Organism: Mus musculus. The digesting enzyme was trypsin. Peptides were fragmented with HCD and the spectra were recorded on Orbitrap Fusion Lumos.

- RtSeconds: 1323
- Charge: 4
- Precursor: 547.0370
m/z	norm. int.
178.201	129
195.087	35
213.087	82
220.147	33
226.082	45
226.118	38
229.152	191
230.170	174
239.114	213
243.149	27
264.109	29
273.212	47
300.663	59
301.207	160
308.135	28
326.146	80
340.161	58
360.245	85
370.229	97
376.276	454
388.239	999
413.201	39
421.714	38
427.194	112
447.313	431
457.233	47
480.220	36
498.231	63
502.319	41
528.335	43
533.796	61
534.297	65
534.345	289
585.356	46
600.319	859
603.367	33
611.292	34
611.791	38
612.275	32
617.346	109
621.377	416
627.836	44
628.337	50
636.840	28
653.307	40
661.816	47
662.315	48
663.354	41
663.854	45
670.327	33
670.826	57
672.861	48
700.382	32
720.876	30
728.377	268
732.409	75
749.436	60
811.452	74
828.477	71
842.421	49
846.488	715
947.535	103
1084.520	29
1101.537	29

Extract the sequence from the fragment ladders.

Converting the precursor at m/z 547.0370 (4+) to neutral mass gives 2184.119 Da.

y series read C-terminus first; origin at water plus a proton (19.018):
y1 376.276: +357.258 = K(+229.16)
y2 447.313: +71.037 = A
y3 534.345: +87.032 = S
y4 621.377: +87.032 = S
y5 749.436: +128.059 = Q
y6 846.488: +97.052 = P
y7 947.535: +101.047 = T
Subtracting the last y ion from MH+: 1237.59 = unidentified residues

b ladder, read from the N-terminal end, beginning with a proton (1.007):
b1 301.207: +300.200 = A with the terminal +229.16
b2 388.239: +87.032 = S
b4 600.319: +212.080 = possibly D + P
b5 728.377: +128.058 = Q
b6 842.421: +114.044 = N
b? 1101.537: +259.116 = possibly C(+57.02) + V, or M + Q

Joining the ladders at b 1101.537 and y 947.535: 137.06 = H

Putting the steps together: [TMT6plex]-AS<212.080>QN<259.116>HTPQSSAK[TMT6plex]. This is not a full sequence.

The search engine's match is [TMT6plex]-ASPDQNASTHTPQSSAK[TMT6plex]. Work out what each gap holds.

212.080 Da is PD, whose residues add up to 212.080.
259.116 Da is AST, whose residues add up to 259.117.
Peptide mass: 2184.118 Da (calculated).

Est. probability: 99%
Peak assignments: 213.087 [int PD] | 226.118 [int PQ] | 230.170 [tag ion] | 239.114 [int TH] | 273.212 [a1] | 301.207 [b1] | 308.135 [int STH-H2O] | 326.146 [int STH] | 340.161 [int THT] | 360.245 [a2] | 370.229 [b2-H2O] | 376.276 [y1] | 388.239 [b2] | 427.194 [int STHT] | 447.313 [y2] | 533.796 [y8-H2O²⁺] | 534.297 [y8-H2O²⁺ 13C] | 534.345 [y3] | 600.319 [b4] | 603.367 [y4-H2O] | 611.292 [b10-NH3²⁺] | 611.791 [b10-NH3²⁺ 13C] | 621.377 [y4] | 627.836 [y10-H2O²⁺] | 628.337 [y10-H2O²⁺ 13C] | 636.840 [y10²⁺] | 661.816 [b11-NH3²⁺] | 662.315 [b11-NH3²⁺ 13C] | 663.354 [y11-H2O²⁺] | 663.854 [y11-H2O²⁺ 13C] | 670.327 [b11²⁺] | 700.382 [a5] | 728.377 [b5] | 732.409 [y5-NH3] | 749.436 [y5] | 828.477 [y6-H2O] | 842.421 [b6] | 846.488 [y6] | 947.535 [y7] | 1084.520 [b9-NH3] | 1101.537 [b9]